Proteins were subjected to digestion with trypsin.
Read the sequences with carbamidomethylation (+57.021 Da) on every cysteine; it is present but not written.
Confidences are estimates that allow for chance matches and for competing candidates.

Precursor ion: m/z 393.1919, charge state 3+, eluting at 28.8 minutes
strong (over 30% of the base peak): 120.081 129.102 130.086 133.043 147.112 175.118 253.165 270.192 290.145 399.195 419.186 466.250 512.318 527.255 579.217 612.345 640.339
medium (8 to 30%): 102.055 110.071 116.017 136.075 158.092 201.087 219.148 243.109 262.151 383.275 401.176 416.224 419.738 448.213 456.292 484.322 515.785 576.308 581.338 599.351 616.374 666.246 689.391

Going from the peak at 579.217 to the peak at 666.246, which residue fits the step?
The peaks are 87.029 apart, matching serine (S) with residue mass 87.032.

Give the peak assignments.
175.118,y1 +R
290.145,y2 +D
419.186,y3 +E
579.217,y4 +C
666.246,y5 +S
270.192,b2 +LR
383.275,b3 +L
512.318,b4 +E
599.351,b5 +S
158.092,y1-NH3
401.176,y3-H2O
253.165,b2-NH3
581.338,b5-H2O
484.322,a4
102.055,imm(E)
133.043,imm(C(cam))

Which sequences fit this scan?
LRLESCEDR
Match probability: 99%

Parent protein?
Dystonin (Dst, Q91ZU6, Mus musculus), residues 1076 to 1084 (not unique: other genes encoding it, 1).